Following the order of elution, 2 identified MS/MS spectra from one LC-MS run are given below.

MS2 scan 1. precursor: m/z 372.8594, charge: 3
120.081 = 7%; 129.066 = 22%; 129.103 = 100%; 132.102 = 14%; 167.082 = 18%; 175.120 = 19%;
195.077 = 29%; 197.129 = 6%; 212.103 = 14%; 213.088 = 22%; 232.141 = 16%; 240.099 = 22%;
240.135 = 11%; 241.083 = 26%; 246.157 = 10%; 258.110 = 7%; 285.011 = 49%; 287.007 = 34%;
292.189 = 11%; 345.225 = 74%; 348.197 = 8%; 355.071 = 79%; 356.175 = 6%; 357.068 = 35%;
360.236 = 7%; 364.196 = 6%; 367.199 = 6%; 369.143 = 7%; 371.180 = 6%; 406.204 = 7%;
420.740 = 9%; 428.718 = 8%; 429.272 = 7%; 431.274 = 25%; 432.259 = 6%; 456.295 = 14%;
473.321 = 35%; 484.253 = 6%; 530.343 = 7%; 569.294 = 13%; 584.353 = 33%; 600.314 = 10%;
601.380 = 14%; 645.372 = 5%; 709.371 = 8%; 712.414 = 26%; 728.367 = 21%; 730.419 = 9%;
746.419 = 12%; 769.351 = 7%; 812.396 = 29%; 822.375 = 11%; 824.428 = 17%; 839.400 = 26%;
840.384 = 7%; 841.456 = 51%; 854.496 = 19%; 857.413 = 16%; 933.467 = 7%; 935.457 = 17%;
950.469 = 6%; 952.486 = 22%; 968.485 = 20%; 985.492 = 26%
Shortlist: {"EEQEQKGRL": 0.98}
Modified residues: none
Formula: C45H77N15O18
Cleavages seen: 5 of 8
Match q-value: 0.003
Stretches of unproven order: E1-Q3, G7-R8
Matched peaks: 132.10 is y1+, 241.08 is b2-H2O+, 345.23 is y3+, 369.14 is b3-H2O+, 420.74 is y7-H2O++, 456.30 is y4-NH3+, 473.32 is y4+, 584.35 is y5-NH3+, 601.38 is y5+, 712.41 is y6-H2O+, 730.42 is y6+, 841.46 is y7-NH3+

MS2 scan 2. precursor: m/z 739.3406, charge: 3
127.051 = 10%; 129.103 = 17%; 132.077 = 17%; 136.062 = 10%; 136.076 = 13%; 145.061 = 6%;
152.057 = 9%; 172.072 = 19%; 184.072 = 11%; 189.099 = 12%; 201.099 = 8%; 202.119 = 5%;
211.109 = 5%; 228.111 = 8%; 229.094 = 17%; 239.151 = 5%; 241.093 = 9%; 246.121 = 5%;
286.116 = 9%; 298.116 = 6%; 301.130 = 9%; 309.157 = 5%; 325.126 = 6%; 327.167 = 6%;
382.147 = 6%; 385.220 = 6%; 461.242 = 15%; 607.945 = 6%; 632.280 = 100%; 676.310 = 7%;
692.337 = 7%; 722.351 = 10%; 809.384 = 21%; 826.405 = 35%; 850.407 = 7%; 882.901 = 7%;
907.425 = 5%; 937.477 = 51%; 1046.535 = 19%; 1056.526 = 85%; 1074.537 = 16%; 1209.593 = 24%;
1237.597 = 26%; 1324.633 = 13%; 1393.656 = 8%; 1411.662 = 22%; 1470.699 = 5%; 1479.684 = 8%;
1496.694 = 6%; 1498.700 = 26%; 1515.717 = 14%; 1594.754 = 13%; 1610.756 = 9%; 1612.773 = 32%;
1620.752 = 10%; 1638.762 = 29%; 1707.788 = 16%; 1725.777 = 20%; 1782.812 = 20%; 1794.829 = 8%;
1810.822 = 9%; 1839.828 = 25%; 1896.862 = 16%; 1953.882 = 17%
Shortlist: {"[Acetyl]-SVRYSSSKHYSSSRSGGGGGGGG": 0.90}
Modified residues: acetylation on the N-terminus
Formula: C89H138N32O35
Cleavages seen: 9 of 22
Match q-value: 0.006
Stretches of unproven order: S1-R3, Y4-S6, R14-G23
Matched peaks: 136.08 is Y immonium, 172.07 is y3-H2O+, 211.11 is b2-H2O+, 229.09 is y4-H2O+, 309.16 is b5-H2O++, 385.22 is b3+, 722.35 is b6+, 809.38 is b7+, 937.48 is b8+, 1046.54 is a9+, 1056.53 is b9-H2O+, 1074.54 is b9+, 1237.60 is b10+, 1324.63 is b11+, 1393.66 is b12-H2O+, 1411.66 is b12+, 1470.70 is a13+, 1498.70 is b13+

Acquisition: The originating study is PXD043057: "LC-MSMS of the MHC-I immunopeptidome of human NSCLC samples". Sample source (organism): Homo sapiens. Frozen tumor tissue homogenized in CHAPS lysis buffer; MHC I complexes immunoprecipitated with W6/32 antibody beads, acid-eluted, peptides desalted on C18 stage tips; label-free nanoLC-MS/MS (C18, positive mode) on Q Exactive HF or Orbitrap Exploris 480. The peptides were analyzed without enzymatic digestion.